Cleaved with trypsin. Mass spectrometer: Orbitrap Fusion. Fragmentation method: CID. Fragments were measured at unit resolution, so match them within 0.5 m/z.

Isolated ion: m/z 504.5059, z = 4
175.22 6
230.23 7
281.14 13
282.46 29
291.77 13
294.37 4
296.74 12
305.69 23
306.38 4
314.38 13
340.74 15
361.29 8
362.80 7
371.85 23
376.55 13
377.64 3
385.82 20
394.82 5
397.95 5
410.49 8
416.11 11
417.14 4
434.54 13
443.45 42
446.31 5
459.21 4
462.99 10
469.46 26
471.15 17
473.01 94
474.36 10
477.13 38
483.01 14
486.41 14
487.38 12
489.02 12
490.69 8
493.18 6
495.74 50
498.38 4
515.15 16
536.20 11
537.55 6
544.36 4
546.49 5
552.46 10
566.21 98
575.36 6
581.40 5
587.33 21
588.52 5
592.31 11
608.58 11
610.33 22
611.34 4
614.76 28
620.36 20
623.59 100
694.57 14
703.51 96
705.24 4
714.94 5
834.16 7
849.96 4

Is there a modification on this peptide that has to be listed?
Yes - a TMT 6/10/11-plex tag on the N-terminus, carbamidomethylation on C5 and a TMT 6/10/11-plex tag on K9.

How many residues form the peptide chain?
14 residues long.

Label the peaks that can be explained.
ion	m/z
y1 +R	175.22
y3 +SV	361.29
y5 +PE	587.33
y7 2+ +EK[TMT6plex]	537.55
y8 2+ +G	566.21
y9 2+ +D	623.59
y9 3+	416.11
y10 2+ +C[Carbamidomethyl]	703.51
y10 3+	469.46
y11 3+ +H	515.15
b4	610.33
b4 2+	305.69
b5 2+ +C[Carbamidomethyl]	385.82
b6 2+ +D	443.45
b8 2+ +GE	536.20
b9 2+ +K[TMT6plex]	714.94
b9 3+	477.13
b11 3+ +PE	552.46
b4-H2O	592.31
y6 2+ or b3	473.01
y5 isotope	588.52
b4 isotope	611.34

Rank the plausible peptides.
[TMT6plex]-AGDHC[Carbamidomethyl]DGEK[TMT6plex]PESVR (near certain)

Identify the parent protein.
A disintegrin and metalloproteinase with thrombospondin motifs 3 (ADAMTS3, O15072), residues 995 to 1008.

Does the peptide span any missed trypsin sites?
No missed cleavages.

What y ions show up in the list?
y1, y3, y5, y7, y8, y9, y10 and y11.